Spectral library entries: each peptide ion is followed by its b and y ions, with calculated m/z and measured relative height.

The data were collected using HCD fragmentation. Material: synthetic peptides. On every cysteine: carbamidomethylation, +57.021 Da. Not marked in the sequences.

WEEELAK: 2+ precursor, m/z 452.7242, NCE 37
-----
peak(147.113, 89) y1
peak(218.150, 100) y2
peak(316.129, 7) b2
peak(331.234, 49) y3
peak(445.172, 5) b3
peak(460.277, 25) y4
peak(589.319, 35) y5
peak(718.362, 40) y6
-----

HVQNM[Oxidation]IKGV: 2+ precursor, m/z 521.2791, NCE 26
-----
peak(118.086, 1) y1
peak(175.108, 8) y2
peak(237.135, 52) b2
peak(303.203, 34) y3
peak(313.639, 25) b5^2
peak(365.193, 5) b3
peak(370.181, 2) b6^2
peak(416.287, 3) y4
peak(434.229, 9) b7^2
peak(452.750, 3) y8^2
peak(462.740, 34) b8^2
peak(479.236, 7) b4
peak(563.322, 2) y5
peak(626.271, 31) b5
peak(677.365, 7) y6
peak(739.356, 100) b6
peak(805.424, 45) y7
peak(867.451, 6) b7
peak(904.492, 23) y8
-----

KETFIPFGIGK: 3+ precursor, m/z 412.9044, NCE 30
-----
peak(147.113, 13) y1
peak(204.134, 49) y2
peak(258.145, 48) b2
peak(309.684, 70) y6^2
peak(317.218, 12) y3
peak(359.193, 8) b3
peak(374.240, 62) y4
peak(506.261, 91) b4
peak(521.308, 62) y5
peak(618.361, 100) y6
peak(619.345, 57) b5
-----

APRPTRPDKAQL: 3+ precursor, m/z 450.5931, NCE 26
-----
peak(132.102, 26) y1
peak(260.160, 5) y2
peak(325.198, 3) b3
peak(336.190, 3) y6^2
peak(340.204, 23) b6^2
peak(446.243, 71) b8^2
peak(459.293, 3) y4
peak(510.291, 31) b9^2
peak(513.291, 6) y9^2
peak(545.809, 48) b10^2
peak(574.320, 3) y5
peak(591.341, 4) y10^2
peak(609.839, 100) b11^2
peak(671.372, 10) y6
-----

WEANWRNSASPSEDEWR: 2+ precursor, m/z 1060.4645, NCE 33
-----
peak(175.119, 53) y1
peak(316.129, 10) b2
peak(361.198, 100) y2
peak(490.241, 83) y3
peak(605.268, 44) y4
peak(810.363, 21) y13^2
peak(902.904, 64) y15^2
peak(918.395, 26) y7
peak(1005.427, 20) y8
peak(1115.502, 17) b9
peak(1163.496, 10) y10
peak(1202.534, 10) b10
peak(1277.539, 24) y11
peak(1630.688, 26) b14
peak(1759.731, 8) b15
-----

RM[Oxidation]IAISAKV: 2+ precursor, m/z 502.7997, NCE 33
-----
peak(118.086, 9) y1
peak(244.636, 6) b4^2
peak(246.181, 36) y2
peak(317.218, 6) y3
peak(344.694, 4) b6^2
peak(404.250, 6) y4
peak(417.228, 5) b3
peak(488.265, 19) b4
peak(601.349, 30) b5
peak(688.381, 39) b6
peak(759.418, 100) b7
peak(887.513, 4) b8
-----

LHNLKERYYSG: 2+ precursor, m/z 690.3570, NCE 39
-----
peak(251.150, 100) b2
peak(365.193, 34) b3
peak(633.815, 13) y10^2
peak(645.299, 23) y5
peak(774.342, 10) y6
peak(902.437, 37) y7
peak(1015.521, 34) y8
peak(1129.564, 99) y9
-----

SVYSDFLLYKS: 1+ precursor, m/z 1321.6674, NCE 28
-----
peak(187.108, 4) b2
peak(234.145, 21) y2
peak(350.171, 15) b3
peak(397.208, 24) y3
peak(437.203, 5) b4
peak(510.292, 50) y4
peak(552.230, 36) b5
peak(623.376, 31) y5
peak(699.298, 82) b6
peak(770.445, 42) y6
peak(812.383, 100) b7
peak(885.472, 12) y7
peak(925.467, 68) b8
peak(972.504, 12) y8
peak(1088.530, 25) b9
peak(1135.567, 20) y9
peak(1216.625, 6) b10
peak(1234.635, 9) y10
-----

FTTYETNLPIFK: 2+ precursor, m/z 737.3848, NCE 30
-----
peak(147.113, 16) y1
peak(249.123, 22) b2
peak(294.181, 44) y2
peak(350.171, 4) b3
peak(407.265, 5) y3
peak(504.318, 100) y4
peak(513.234, 1) b4
peak(562.803, 1) y9^2
peak(617.402, 13) y5
peak(642.277, 2) b5
peak(731.445, 12) y6
peak(832.493, 41) y7
peak(857.368, 1) b7
peak(961.535, 47) y8
peak(970.452, 5) b8
peak(1124.599, 31) y9
peak(1225.646, 34) y10
peak(1326.694, 5) y11
-----

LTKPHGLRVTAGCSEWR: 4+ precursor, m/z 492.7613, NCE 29
-----
peak(175.119, 16) y1
peak(215.139, 12) b2
peak(289.140, 6) y4^2
peak(361.198, 46) y2
peak(369.155, 9) y5^2
peak(411.247, 4) b12^3
peak(490.241, 29) y3
peak(510.253, 9) y13^3
peak(542.604, 55) y14^3
peak(577.273, 52) y4
peak(585.302, 36) y15^3
peak(587.856, 11) b11^2
peak(616.367, 37) b12^2
peak(618.985, 86) y16^3
peak(667.835, 5) y11^2
peak(696.346, 43) y12^2
peak(737.304, 5) y5
peak(739.898, 7) b14^2
peak(764.875, 13) y13^2
peak(794.325, 4) y6
peak(813.402, 100) y14^2
-----

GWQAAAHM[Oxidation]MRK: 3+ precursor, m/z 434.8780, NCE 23
-----
peak(147.113, 1) y1
peak(244.108, 33) b2
peak(291.149, 1) y4^2
peak(359.678, 1) y5^2
peak(372.167, 4) b3
peak(395.197, 3) y6^2
peak(430.715, 8) y7^2
peak(443.204, 1) b4
peak(466.234, 47) y8^2
peak(514.241, 1) b5
peak(530.263, 100) y9^2
peak(581.290, 1) y4
peak(718.349, 1) y5
peak(789.386, 1) y6
peak(860.423, 1) y7
-----

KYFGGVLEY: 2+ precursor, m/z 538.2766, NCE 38
-----
peak(182.081, 100) y1
peak(292.166, 5) b2
peak(439.234, 7) b3
peak(496.255, 10) b4
peak(553.277, 14) b5
peak(652.345, 58) b6
peak(765.429, 25) b7
peak(894.472, 8) b8
-----

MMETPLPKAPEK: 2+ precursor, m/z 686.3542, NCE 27
-----
peak(147.113, 8) y1
peak(263.088, 38) b2
peak(276.155, 2) y2
peak(335.200, 2) y6^2
peak(373.208, 19) y3
peak(392.131, 30) b3
peak(440.269, 12) y8^2
peak(444.245, 7) y4
peak(490.792, 19) y9^2
peak(493.179, 24) b4
peak(555.314, 14) y10^2
peak(590.231, 2) b5
peak(620.834, 14) y11^2
peak(669.393, 38) y6
peak(703.315, 5) b6
peak(782.477, 5) y7
peak(879.530, 100) y8
peak(980.578, 22) y9
peak(999.500, 9) b9
peak(1109.620, 27) y10
peak(1225.596, 4) b11
peak(1240.661, 5) y11
-----